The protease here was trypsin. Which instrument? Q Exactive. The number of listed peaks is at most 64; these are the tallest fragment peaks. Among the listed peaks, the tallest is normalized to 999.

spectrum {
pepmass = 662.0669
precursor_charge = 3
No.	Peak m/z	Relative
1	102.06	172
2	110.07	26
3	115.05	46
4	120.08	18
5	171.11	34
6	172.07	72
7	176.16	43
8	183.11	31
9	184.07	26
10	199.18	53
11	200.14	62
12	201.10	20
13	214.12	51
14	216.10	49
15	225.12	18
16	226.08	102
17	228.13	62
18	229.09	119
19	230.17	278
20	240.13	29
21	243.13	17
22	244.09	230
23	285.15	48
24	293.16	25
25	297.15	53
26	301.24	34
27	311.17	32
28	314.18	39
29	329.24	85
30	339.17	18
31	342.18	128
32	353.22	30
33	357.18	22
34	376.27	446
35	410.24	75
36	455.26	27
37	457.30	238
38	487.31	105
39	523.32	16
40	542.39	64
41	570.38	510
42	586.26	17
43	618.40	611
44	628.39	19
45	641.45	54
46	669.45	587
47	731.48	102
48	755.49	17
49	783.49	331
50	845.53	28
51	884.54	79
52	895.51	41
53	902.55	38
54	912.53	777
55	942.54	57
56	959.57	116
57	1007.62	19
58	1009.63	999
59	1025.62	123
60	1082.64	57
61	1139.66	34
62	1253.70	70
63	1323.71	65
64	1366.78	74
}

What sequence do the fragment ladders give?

The precursor has m/z 662.0669 and charge 3+, which gives a neutral mass of 1983.179 Da.

y series, C-terminal end first, starting from the mass of water plus a proton (19.018):
y1 376.27: +357.25 = K(+229.16)
y3 618.40: +242.13 = perhaps E + L/I (order unknown)
y4 731.48: +113.08 = L/I
y5 845.53: +114.05 = N
y6 902.55: +57.02 = G
y7 959.57: +57.02 = G
Remaining mass between the last y ion and MH+: 1024.62 = an open gap

The b ions, taken from the N-terminus, build up from a proton (1.007):
b1 329.24: +328.23 = V with the terminal +229.16
b2 457.30: +128.06 = Q
b3 570.38: +113.08 = L/I
b4 669.45: +99.07 = V
b5 783.49: +114.04 = N
b6 912.53: +129.04 = E
b7 1025.62: +113.09 = L/I
b8 1082.64: +57.02 = G
b9 1139.66: +57.02 = G
b10 1253.70: +114.04 = N
b11 1366.78: +113.08 = L/I
Last b ion to whole peptide (MH+, less water): 599.40 = an open gap

These singly charged ions give only part of the sequence: (+229.16)-VQLVNELGGNL[242.13 Da]K(+229.16). L is written for L/I.

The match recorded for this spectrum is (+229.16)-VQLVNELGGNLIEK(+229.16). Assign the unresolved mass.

242.13 Da is IE, whose residues add up to 242.127.
Peptide mass: 1983.177 Da (calculated).

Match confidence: almost certain, 99%
Ions assigned:
| m/z | ion |
|---|---|
| 102.06 | imm E |
| 115.05 | internal GG |
| 171.11 | internal LG |
| 172.07 | internal GN |
| 200.14 | internal NL-CO |
| 214.12 | internal VN |
| 216.10 | internal NE-CO |
| 225.12 | internal EL-H2O |
| 226.08 | internal NE-H2O |
| 228.13 | internal NL |
| 229.09 | internal GGN |
| 230.17 | intact tag |
| 243.13 | internal EL |
| 244.09 | internal NE |
| 285.15 | internal GNL |
| 301.24 | a(1)+ |
| 329.24 | b(1)+ |
| 339.17 | internal NEL-H2O |
| 342.18 | internal LGGN |
| 357.18 | internal NEL |
| 376.27 | y(1)+ |
| 455.26 | internal QLVN |
| 457.30 | b(2)+ |
| 487.31 | y(2)-H2O+ |
| 542.39 | a(3)+ |
| 570.38 | b(3)+ |
| 618.40 | y(3)+ |
| 641.45 | a(4)+ |
| 669.45 | b(4)+ |
| 731.48 | y(4)+ |
| 755.49 | a(5)+ |
| 783.49 | b(5)+ |
| 845.53 | y(5)+ |
| 884.54 | y(6)-H2O+ |
| 895.51 | b(6)-NH3+ |
| 902.55 | y(6)+ |
| 912.53 | b(6)+ |
| 942.54 | y(7)-NH3+ |
| 959.57 | y(7)+ |
| 1025.62 | b(7)+ |
| 1082.64 | b(8)+ |
| 1139.66 | b(9)+ |
| 1253.70 | b(10)+ |
| 1366.78 | b(11)+ |